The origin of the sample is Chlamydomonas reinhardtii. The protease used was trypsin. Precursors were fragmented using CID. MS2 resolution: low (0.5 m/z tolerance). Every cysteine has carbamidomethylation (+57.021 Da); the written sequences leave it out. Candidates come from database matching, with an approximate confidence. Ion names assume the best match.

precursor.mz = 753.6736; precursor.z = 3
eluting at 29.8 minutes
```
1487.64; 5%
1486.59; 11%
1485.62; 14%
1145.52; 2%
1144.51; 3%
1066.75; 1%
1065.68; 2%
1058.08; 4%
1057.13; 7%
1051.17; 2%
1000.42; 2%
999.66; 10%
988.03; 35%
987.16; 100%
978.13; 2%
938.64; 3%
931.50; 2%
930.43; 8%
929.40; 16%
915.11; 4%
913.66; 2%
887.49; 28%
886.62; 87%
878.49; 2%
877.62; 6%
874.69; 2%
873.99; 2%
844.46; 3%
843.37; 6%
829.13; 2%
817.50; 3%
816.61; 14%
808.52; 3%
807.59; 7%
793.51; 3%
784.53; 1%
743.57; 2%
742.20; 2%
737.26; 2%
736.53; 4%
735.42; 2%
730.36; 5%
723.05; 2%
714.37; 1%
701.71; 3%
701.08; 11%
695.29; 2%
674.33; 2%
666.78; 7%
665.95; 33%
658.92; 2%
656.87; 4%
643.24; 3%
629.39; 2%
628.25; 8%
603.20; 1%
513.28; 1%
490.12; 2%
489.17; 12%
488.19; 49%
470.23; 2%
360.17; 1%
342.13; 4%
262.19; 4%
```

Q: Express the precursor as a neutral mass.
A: M = (m/z − 1.00728) × 3 = 2257.999 Da.

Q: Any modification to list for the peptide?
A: No modifications to list.

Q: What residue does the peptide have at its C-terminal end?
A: Lysine, i.e. K.

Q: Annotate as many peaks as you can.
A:
262.19,y2
488.19,y4
665.95,y11²⁺
816.61,y13²⁺
873.99,y14²⁺
938.64,y15²⁺
987.16,y16²⁺
701.08,y17³⁺
628.25,b6
929.40,b8
793.51,b13²⁺
829.13,b14²⁺
886.62,b15²⁺
999.66,b17²⁺
1057.13,b18²⁺
470.23,y4-H2O
656.87,y11-H2O²⁺
489.17,y4 isotope
629.39,b6 isotope
930.43,b8 isotope

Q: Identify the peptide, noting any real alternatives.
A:
- ASKPEDWDEREEIADPEDK [confident, 99%]

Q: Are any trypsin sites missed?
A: 1; cleavage was missed after R10.

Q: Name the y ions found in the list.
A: y2, y4, y11, y13, y14, y15, y16 and y17.

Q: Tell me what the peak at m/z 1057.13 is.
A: m/z 1057.13 = b18²⁺; the first 18 residues (ASKPEDWDEREEIADPED), charge 2+.